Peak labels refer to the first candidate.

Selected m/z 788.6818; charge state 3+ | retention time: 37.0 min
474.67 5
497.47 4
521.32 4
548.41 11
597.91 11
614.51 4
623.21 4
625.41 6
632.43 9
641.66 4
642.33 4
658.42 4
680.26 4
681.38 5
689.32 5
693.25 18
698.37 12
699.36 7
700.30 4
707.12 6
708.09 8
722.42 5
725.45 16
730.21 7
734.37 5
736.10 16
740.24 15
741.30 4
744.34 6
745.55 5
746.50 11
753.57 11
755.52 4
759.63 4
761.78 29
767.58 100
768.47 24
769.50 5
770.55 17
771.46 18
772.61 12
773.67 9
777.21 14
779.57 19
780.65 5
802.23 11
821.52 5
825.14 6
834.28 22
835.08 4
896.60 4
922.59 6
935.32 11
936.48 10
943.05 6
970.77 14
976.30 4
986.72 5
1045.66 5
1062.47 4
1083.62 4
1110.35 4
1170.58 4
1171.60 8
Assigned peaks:
521.32	y4
658.42	y5 +H
821.52	y6 +Y
1083.62	y8 +FD
1170.58	y9 +S
777.21	y12++ +HM[Oxidation]V
834.28	y13++ +I
935.32	y15++ +SD
970.77	y16++ +A
693.25	y17+++ +H
736.10	y18+++ +E
698.37	b7
548.41	b10++ +IHM[Oxidation]
597.91	b11++ +V
922.59	b16++
740.24	b19+++ +QM[Oxidation]V
680.26	b7-H2O
632.43	b12-H2O++
Proposed peptides:
#1 ASEHASDIHM[Oxidation]VSFDYHQM[Oxidation]VK - 99%
Modified residues: oxidation on M10 and oxidation on M18
Molecular formula: C101H150N28O34S2
Calculated monoisotopic mass: 2363.0311 Da
Mass error: -3.2 ppm
Intensity explained: 29%
Backbone bonds with an ion: 13 of 19
Taxon: Mus musculus
Observed mass: 2363.024 Da

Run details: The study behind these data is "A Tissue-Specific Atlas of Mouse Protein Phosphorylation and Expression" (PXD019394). Source species: Mus musculus. Sample conditions: run type: fraction series; material: brain; extract: whole proteome, in-gel tryptic digest; fraction: 4. Peptides were generated by digestion with trypsin. Spectra were acquired by CID fragmentation; the instrument was LTQ Orbitrap. Fragment masses are of low resolution, good to about 0.5 m/z.